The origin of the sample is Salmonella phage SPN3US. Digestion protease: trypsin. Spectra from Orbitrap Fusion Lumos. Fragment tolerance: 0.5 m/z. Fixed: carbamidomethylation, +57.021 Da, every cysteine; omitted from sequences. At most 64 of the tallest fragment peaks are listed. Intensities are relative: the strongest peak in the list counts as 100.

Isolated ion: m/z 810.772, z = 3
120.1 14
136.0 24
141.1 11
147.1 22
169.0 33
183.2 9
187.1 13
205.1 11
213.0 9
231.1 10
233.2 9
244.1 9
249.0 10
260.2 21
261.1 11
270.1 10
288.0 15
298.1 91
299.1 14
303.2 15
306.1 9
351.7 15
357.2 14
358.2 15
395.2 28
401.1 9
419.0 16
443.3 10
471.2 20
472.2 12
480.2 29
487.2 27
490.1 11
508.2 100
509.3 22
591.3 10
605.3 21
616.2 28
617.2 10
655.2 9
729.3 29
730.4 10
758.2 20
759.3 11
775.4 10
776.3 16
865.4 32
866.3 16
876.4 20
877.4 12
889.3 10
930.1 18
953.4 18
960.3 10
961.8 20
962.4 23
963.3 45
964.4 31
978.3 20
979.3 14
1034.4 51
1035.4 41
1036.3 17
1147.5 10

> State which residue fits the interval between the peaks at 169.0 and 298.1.
Peak-to-peak difference 129.1; matches glutamate (E), residue mass 129.0.

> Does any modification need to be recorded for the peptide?
Affirmative: oxidation on M11.

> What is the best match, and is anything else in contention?
PAEPLPPYIGM[+15.9949]TLASFLENILK
Certainty: 99%

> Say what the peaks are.
508.2: b5
298.1: b3
1034.4: y9
963.3: y8
169.0: b2
865.4: b8 or y15²⁺
964.4: y8 isotope
729.3: y6
395.2: b4
616.2: y5
487.2: y4
136.0: imm(Y)
962.4: y17²⁺
509.3: b5 isotope
147.1: y1
260.2: y2
605.3: b6
876.4: y7
978.3: b9
979.3: b9 isotope
120.1: imm(F)
187.1: y3²⁺
877.4: y7 isotope
1147.5: y10
617.2: y5 isotope
730.4: y6 isotope

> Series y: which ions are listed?
y1, y2, y3, y4, y5, y6, y7, y8, y9, y10 and y17.

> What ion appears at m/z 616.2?
The peak at m/z 616.2 is assigned to y5, which represents the last 5 residues (ENILK), charge 1+.

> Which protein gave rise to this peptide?
Uncharacterized protein (SPN3US_0037, G5DED0), residues 7 to 28.